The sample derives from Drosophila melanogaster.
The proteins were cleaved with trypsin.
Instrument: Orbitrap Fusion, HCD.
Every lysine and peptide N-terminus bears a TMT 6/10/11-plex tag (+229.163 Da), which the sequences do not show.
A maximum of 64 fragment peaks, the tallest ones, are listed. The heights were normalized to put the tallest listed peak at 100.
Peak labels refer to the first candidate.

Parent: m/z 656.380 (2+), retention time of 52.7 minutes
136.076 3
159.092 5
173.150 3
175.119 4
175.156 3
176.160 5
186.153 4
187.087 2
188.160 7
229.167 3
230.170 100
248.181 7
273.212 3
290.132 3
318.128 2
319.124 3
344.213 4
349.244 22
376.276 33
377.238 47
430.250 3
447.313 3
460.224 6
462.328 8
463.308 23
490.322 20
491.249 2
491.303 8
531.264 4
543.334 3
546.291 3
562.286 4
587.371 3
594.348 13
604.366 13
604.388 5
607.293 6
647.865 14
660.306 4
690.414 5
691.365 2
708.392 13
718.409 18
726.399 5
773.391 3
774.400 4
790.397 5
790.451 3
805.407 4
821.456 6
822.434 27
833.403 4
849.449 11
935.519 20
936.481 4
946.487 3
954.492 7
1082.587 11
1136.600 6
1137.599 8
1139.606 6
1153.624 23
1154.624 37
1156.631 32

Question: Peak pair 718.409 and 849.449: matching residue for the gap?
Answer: gap=131.040; residue=methionine (M); residue mass=131.040

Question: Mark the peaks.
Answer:
376.276,y1 +K
463.308,y2 +S
594.348,y3 +M
708.392,y4 +N
822.434,y5 +N
935.519,y6 +I
377.238,b1 +F
490.322,b2 +I
604.366,b3 +N
718.409,b4 +N
849.449,b5 +M
936.481,b6 +S
691.365,y4-NH3
805.407,y5-NH3
349.244,a1
462.328,a2
690.414,a4
821.456,a5
647.865,precursor-NH3^2
230.170,cleaved tag

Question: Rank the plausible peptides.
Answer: FINNMSK, probability 0.99

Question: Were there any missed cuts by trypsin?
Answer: None were missed.

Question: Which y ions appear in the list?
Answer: y1, y2, y3, y4, y5 and y6.

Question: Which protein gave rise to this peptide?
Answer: DNA topoisomerase 2 (Top2, P15348), residues 379 to 385.